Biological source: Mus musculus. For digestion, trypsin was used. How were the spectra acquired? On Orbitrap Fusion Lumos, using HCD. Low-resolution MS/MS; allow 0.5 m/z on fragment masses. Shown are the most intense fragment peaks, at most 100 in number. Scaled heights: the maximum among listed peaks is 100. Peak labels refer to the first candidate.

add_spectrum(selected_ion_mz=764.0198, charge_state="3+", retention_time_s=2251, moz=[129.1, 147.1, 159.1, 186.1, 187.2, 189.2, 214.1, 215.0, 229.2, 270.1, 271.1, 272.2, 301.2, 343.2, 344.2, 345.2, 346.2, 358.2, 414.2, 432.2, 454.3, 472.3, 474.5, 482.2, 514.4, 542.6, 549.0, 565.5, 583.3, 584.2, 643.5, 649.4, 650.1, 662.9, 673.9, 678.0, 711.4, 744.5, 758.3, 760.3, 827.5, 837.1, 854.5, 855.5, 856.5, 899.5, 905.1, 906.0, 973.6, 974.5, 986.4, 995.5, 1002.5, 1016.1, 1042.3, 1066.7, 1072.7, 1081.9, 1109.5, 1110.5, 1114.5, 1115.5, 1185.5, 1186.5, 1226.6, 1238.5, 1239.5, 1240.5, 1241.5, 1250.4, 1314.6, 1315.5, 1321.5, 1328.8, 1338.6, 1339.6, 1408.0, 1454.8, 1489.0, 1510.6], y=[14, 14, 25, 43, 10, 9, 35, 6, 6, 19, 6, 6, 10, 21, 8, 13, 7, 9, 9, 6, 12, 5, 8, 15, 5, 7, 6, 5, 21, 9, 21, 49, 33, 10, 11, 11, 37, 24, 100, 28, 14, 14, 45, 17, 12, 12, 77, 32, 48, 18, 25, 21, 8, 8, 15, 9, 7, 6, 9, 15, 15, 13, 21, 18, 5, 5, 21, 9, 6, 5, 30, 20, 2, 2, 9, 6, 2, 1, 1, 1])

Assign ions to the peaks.
y1 = 147.1, y3 = 301.2, y4 = 358.2, y14^2 = 673.9, y18^2 = 905.1, y19^2 = 973.6, y19^3 = 649.4, y20^2 = 1066.7, y20^3 = 711.4, b3 = 345.2, b4 = 482.2, b13^2 = 744.5, b19^2 = 995.5, b21^2 = 1072.7, y1-H2O = 129.1, y2-H2O = 186.1, y12-NH3 = 1114.5, b12-H2O^2 = 678.0, b19-H2O^2 = 986.4, a4 = 454.3, y7 or b5 = 583.3, y17^2 or b15^2 = 854.5, p-H2O^3 = 758.3

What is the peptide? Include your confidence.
{"SAWHTMMVSQGRDGYPGAGPGK": "99%"}